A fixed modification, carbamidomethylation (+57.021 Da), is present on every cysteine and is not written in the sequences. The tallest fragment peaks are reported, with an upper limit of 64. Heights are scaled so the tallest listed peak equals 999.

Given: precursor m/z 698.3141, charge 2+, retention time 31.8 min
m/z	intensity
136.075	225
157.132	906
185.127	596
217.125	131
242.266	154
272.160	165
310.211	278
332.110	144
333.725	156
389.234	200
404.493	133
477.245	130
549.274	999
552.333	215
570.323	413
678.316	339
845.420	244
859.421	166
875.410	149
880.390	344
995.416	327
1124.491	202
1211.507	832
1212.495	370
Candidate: ALSEDW[Oxidation]EPYNR
Probability correct: 0.90
Modifications: oxidation on W6
Molecular formula: C61H86N16O22
Precursor mass error: +2.4 ppm
Backbone bonds with an ion: 6 of 10
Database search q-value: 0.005
From protein: DnaJ homolog subfamily C member 10 (dnj-27, Q9XWE1)
Organism: Caenorhabditis elegans
Order not shown by the fragments: A1-L2, P8-R11
Fragment annotation: {"549.274": "y4", "678.316": "y5", "880.390": "y6", "995.416": "y7", "185.127": "b2", "272.160": "b3", "157.132": "a2", "332.110": "internal SED", "136.075": "immonium Y"}

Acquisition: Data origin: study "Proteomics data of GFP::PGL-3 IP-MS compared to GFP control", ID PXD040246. Taxon: Caenorhabditis elegans. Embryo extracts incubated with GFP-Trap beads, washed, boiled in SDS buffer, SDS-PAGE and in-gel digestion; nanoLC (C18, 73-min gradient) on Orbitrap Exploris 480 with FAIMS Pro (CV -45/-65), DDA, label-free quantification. Conditions of this sample: material: embryos; treatment: heat stress (26 °C); extract: GFP-Trap immunoprecipitation. Digestion: trypsin. For these measurements the instrument was Orbitrap Exploris 480 and fragmentation was done by HCD.